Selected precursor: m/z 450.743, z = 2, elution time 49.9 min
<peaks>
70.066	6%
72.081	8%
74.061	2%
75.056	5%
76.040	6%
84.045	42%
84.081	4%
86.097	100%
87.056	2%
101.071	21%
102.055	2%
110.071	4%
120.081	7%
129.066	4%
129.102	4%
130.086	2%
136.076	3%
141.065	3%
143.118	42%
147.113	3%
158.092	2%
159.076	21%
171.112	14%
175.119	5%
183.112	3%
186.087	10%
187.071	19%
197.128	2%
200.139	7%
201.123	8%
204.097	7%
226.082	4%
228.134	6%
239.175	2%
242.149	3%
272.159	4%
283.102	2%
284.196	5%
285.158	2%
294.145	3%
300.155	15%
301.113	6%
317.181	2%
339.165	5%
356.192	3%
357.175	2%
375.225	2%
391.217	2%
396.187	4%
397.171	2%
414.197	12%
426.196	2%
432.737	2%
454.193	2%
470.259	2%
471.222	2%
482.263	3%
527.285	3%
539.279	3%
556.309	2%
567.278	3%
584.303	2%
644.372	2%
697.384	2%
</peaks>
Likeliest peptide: GILE(cam)NLQG (85%); alternatively something unlisted (15%)
Modified residues: carbamidomethylation on E4
Intensity explained: 70%
Cleavages seen: 6 of 7
Protein's organism: Phaeodactylum tricornutum
Annotation:
y1: 76.040
Imm-Q-NH3: 84.045
Imm-L/I: 86.097
Imm-N: 87.056
Imm-Q: 101.071
a2: 143.118
b2: 171.112
y2-H2O: 186.087
y2-NH3: 187.071
internal NL-CO: 200.139
y2: 204.097
internal NL: 228.134
internal LQ: 242.149
internal E(cam)N-H2O: 283.102
b3: 284.196
y3-NH3: 300.155
internal E(cam)N: 301.113
y3: 317.181
internal NLQ: 356.192
y4-NH3: 414.197
b4: 470.259
a5: 556.309
b5-NH3: 567.278
b5: 584.303
b6: 697.384

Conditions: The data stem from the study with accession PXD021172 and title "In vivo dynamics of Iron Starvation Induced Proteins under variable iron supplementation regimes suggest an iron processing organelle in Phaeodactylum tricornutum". In terms of species, the sample is from Phaeodactylum tricornutum. Recorded for this sample: material: cells. The protease used was trypsin. The experiment used Q Exactive Plus as its mass spectrometer.